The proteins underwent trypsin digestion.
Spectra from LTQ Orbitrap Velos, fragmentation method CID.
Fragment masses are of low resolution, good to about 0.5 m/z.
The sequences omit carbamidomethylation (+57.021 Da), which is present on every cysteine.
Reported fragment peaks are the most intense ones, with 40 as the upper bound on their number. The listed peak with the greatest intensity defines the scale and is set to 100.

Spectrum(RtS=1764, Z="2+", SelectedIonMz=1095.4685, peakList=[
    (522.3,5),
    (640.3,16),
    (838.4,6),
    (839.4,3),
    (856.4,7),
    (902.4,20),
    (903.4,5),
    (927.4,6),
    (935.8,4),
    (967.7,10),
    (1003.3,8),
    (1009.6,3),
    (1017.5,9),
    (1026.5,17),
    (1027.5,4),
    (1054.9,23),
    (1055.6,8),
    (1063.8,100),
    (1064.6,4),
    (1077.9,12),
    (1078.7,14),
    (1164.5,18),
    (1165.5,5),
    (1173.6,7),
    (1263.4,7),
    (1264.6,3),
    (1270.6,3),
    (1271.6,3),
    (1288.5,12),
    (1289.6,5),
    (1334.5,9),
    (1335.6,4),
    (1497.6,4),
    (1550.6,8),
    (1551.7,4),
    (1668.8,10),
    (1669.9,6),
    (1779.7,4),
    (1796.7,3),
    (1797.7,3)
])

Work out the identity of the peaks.
640.3: y5; 902.4: y7; 1017.5: y8; 1164.5: y9; 1263.4: y10; 1334.5: y11; 1497.6: y12; 1668.8: y14; 1796.7: y15; 967.7: y16 2+; 1003.3: y17 2+; 522.3: b5; 856.4: b8; 927.4: b9; 1026.5: b10; 1173.6: b11; 1288.5: b12; 1550.6: b14; 1779.7: y15-NH3; 838.4: b8-H2O; 1009.6: b10-NH3; 1270.6: b12-H2O; 1271.6: b12-NH3; 903.4: y7 13C; 1027.5: b10 13C; 1165.5: y9 13C; 1264.6: y10 13C; 1289.6: b12 13C; 1335.6: y11 13C; 1551.7: b14 13C; 1669.9: y14 13C; 1797.7: y15 13C

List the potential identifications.
ANAHQGNYAVFDM[+15.9949]DNTSYR
Chance of being right: 0.99